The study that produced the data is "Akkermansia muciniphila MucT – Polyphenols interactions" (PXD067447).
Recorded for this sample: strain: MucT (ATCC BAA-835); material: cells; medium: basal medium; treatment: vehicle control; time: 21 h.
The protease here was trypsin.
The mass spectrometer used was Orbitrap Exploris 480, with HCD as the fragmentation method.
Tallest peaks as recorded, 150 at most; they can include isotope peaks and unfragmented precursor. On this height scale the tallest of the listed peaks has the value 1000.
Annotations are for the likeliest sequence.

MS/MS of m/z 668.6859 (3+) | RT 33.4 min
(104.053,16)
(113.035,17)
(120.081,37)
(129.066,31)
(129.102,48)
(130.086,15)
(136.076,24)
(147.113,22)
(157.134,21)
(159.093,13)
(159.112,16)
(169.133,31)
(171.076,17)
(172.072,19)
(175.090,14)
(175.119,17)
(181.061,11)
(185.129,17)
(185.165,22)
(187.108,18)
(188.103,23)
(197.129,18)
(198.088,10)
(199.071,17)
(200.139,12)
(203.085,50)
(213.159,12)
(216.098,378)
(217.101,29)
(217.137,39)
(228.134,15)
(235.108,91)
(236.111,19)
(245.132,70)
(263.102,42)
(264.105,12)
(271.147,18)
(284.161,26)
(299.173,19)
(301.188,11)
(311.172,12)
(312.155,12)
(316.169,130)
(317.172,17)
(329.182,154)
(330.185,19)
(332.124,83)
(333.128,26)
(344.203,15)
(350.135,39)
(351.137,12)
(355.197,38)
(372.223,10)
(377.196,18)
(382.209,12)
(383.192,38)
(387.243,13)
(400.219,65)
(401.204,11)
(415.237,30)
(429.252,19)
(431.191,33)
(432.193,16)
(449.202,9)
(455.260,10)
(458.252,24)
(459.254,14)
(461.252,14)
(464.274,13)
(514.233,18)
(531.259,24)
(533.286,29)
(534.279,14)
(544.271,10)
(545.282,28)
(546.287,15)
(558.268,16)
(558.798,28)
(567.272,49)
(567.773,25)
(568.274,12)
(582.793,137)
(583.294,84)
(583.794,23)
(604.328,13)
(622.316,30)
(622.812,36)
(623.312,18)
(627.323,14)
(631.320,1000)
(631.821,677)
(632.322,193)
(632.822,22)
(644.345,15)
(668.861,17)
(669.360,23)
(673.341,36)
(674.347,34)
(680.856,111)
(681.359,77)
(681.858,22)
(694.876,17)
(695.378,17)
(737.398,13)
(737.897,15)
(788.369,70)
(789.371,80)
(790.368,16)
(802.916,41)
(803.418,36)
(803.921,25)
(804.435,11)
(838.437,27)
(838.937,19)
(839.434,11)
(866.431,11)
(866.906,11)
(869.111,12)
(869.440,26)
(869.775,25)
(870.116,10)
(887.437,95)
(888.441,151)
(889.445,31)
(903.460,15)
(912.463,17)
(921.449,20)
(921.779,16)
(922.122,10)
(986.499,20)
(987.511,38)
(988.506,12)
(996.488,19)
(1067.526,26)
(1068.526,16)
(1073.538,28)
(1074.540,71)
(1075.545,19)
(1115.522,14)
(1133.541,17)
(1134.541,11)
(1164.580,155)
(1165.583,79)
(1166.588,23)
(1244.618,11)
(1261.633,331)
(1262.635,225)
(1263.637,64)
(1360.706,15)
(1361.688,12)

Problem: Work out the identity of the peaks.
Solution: y1 147.113, y4 461.252, y8 996.488, y9 1067.526, y10 1164.580, y10++ 582.793, y11 1261.633, y11++ 631.320, y12 1360.706, y12++ 680.856, y13++ 737.398, y14++ 802.916, y15++ 838.437, b2 216.098, b3 329.182, b4 400.219, b5 531.259, b6 644.345, y1-H2O 129.102, y1-NH3 130.086, y2-NH3 316.169, y11-H2O++ 622.316, y11-NH3++ 622.812, b2-H2O 198.088, b2-NH3 199.071, b3-H2O 311.172, b3-NH3 312.155, b4-H2O 382.209, b4-NH3 383.192, b5-NH3 514.233, b6-NH3 627.323, a2 188.103, a3 301.188, a4 372.223, internal AG 129.066, internal LA-CO 157.134, internal VP-CO 169.133, internal AM-CO 175.090, internal LA 185.129, internal LV-CO 185.165, internal VP 197.129, internal NL-CO 200.139, internal AM 203.085, internal LV 213.159, internal ML-CO 217.137, internal NL 228.134, internal ML 245.132, internal NLA 299.173, internal MLV 344.203, internal AMLV 415.237, internal LAML 429.252, Imm-M 104.053, Imm-Y 136.076, Imm-W 159.093, b2 isotope 217.101, y2-NH3 isotope 317.172, b3 isotope 330.185, y10++ isotope 583.294, y10++ 2nd isotope 583.794, y11-NH3++ isotope 623.312, y11++ isotope 631.821, y11++ 2nd isotope 632.322, y11++ 3rd isotope 632.822, y12++ isotope 681.359, y12++ 2nd isotope 681.858, y13++ isotope 737.897, y14++ isotope 803.418, y14++ 2nd isotope 803.921, y15++ isotope 838.937, y15++ 2nd isotope 839.434, y9 isotope 1068.526, y10 isotope 1165.583, y10 2nd isotope 1166.588, y11 isotope 1262.635, y11 2nd isotope 1263.637

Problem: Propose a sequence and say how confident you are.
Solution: TNLAMLVPPASYREAGWK, 99%
Likely also present: DFSVVDQSPWR, charge 2, m/z 668.32; its peaks: y1 175.119, b2 263.102, b3 350.135, b4 449.202, y3 458.252, y4 545.282, y5 673.341, y6 788.369, y7 887.437, y8 986.499, y9 1073.538